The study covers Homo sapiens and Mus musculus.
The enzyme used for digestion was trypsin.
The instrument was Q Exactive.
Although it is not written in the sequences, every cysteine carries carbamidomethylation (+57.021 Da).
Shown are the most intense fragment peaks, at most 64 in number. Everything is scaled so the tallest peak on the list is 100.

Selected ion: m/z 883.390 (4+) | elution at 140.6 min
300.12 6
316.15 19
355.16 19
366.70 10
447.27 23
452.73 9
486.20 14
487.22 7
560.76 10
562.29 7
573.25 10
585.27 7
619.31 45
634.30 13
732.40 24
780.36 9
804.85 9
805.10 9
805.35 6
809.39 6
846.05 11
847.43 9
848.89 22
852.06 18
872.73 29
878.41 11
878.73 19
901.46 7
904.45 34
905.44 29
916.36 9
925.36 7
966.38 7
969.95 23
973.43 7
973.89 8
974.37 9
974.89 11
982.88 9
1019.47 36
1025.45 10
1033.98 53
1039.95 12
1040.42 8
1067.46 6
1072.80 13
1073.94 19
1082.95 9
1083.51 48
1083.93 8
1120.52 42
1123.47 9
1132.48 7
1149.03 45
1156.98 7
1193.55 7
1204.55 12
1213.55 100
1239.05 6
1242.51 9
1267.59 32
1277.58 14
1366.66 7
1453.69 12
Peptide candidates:
1. SLDPSDAFNGVDCNSLSFLSVFTDGDLGDSGKR and a calcium ion in place of two protons (+37.947 Da), position not fixed by the fragments, weak, 40%
2. another sequence or form, weak, 60%
Precursor neutral mass: 3529.531 Da
Peaks accounted for:
619.31 y6
1120.52 y11
1019.47 y10
904.45 y9
1267.59 y12
732.40 y7
447.27 y4
316.15 b3
634.30 y12^2+
1453.69 y14
560.76 y11^2+
366.70 y7^2+
847.43 y8
452.73 y9^2+
562.29 y5
1366.66 y13
300.12 internal DPS